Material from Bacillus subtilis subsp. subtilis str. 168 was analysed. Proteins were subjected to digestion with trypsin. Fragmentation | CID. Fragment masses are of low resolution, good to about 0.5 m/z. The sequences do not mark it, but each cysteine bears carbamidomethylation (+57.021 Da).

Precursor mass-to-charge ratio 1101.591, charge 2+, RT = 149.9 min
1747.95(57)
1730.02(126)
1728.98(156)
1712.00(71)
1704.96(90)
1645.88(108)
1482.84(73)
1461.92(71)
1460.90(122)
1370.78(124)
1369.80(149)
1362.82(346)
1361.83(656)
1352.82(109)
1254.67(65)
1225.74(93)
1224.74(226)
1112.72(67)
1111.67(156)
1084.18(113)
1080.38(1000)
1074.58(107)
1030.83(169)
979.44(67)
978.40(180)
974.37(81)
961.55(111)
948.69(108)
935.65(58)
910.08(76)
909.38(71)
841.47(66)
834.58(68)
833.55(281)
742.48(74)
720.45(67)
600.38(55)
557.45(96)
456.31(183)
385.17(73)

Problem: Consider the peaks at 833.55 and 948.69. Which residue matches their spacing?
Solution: The separation is 115.14, consistent with aspartate (D) at residue mass 115.03.

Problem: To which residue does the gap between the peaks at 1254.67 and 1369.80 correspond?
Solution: Subtraction gives 115.13, which matches the residue mass of aspartate (D) (115.03).

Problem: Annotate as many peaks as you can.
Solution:
- y4, 456.31
- y5, 557.45
- y6, 720.45
- y7, 833.55
- y8, 948.69
- y9, 1111.67
- y10, 1224.74
- y11, 1361.83
- y12, 1460.90
- y14, 1704.96
- y16++, 974.37
- y17++, 1030.83
- b3, 385.17
- b6, 742.48
- b7, 841.47
- b10, 1254.67
- b11, 1369.80
- b12, 1482.84
- b13, 1645.88
- b8-NH3, 961.55
- b9-NH3, 1074.58
- b14-H2O, 1728.98
- y7 13C, 834.58
- y9 13C, 1112.72
- y10 13C, 1225.74
- y11 13C, 1362.82
- b11 13C, 1370.78
- y12 13C, 1461.92
- b14-H2O 13C, 1730.02

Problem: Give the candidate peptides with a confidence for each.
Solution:
- [Carbamyl]-VLELDEVHIYDLYTPLVK: probable

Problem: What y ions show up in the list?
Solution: y4, y5, y6, y7, y8, y9, y10, y11, y12, y14, y16 and y17.

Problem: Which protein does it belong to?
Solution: Oligopeptidase PepF (pepF, O31605), residues 360 to 377.